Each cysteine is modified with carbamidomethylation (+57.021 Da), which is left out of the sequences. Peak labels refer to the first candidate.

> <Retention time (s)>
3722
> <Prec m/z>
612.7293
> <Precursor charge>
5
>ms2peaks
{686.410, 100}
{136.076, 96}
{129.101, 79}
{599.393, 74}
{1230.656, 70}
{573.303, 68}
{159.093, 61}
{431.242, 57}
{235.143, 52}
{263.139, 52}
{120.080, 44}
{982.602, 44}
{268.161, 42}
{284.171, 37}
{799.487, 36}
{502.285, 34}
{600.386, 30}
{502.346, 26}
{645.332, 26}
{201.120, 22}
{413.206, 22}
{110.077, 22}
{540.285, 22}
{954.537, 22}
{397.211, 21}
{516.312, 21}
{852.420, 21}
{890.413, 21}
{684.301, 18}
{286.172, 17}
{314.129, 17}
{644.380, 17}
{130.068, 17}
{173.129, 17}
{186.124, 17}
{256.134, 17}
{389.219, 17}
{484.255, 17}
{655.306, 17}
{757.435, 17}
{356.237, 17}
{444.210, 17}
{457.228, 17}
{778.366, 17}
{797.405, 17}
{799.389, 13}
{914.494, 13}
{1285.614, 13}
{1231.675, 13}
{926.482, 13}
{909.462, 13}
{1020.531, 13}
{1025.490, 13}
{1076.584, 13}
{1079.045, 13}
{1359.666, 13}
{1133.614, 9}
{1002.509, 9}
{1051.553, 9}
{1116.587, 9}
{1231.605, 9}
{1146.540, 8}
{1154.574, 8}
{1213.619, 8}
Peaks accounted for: 599.393 (y6), 686.410 (y7 +S), 1076.584 (y10 +GFW), 1133.614 (y11 +G), 1230.656 (y12 +P), 1079.045 (y21^2), 263.139 (b2 +YV), 129.101 (y1-H2O), 1116.587 (y11-NH3), 1213.619 (y12-NH3), 757.435 (b8-H2O), 235.143 (a2), 444.210 (internal EGKE), 484.255 (internal WSPL), 120.080 (imm F), 136.076 (imm Y), 159.093 (imm W)
Top candidate: YVVSVLGGKPTDVAEGKEPGGFWSPLGGKK (low, 60%)
Measured neutral mass: 3058.610 Da

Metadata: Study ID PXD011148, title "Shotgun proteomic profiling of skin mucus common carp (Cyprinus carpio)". Species: Cyprinus carpio. Conditions of this sample: material: skin mucus; treatment: non-exposed control; group: non-exposed control. The peptides result from digestion with trypsin. Acquisition was done on TripleTOF 5600.